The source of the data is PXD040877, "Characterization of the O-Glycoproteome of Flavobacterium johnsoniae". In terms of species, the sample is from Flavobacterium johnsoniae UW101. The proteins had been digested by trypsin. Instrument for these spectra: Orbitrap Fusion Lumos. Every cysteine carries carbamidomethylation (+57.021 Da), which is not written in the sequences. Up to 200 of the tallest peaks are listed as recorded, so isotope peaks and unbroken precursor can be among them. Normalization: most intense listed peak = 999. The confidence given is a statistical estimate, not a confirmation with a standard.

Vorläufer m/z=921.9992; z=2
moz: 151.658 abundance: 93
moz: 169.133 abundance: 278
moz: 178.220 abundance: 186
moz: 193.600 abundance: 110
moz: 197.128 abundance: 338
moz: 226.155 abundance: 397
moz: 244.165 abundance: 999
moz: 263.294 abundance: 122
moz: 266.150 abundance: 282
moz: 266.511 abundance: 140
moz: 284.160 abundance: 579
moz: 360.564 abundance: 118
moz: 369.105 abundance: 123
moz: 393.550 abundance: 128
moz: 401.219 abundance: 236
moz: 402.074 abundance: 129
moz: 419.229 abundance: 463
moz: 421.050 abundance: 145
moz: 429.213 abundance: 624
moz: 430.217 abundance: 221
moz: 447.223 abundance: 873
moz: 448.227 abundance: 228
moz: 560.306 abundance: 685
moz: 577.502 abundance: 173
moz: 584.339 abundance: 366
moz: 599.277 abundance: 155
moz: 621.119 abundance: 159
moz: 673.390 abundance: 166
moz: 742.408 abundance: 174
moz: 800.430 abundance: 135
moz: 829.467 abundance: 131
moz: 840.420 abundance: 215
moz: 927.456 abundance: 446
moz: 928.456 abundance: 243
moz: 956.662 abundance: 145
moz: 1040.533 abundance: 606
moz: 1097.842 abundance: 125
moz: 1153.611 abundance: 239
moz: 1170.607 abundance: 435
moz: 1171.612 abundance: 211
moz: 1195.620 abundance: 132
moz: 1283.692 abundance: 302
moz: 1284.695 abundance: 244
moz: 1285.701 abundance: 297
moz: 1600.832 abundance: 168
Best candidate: [+26.0157]-VASYILSLQGSNPKDPK
Probability: 40%
Precursor neutral mass: 1841.984 Da
Assigned peaks: a2 (169.13) | b2 (197.13) | y2-18 (226.16) | y2 (244.17) | b3-18 (266.15) | b3 (284.16) | a4 (419.23) | b4-18 (429.21) | b4-18 iso1 (430.22) | b4 (447.22) | b4 iso1 (448.23) | b5 (560.31) | y5 (584.34) | b6 (673.39) | b7-18 (742.41) | y11 (1170.61) | y11 iso1 (1171.61) | y12 (1283.69) | y12 iso1 (1284.70) | y12 iso2 (1285.70)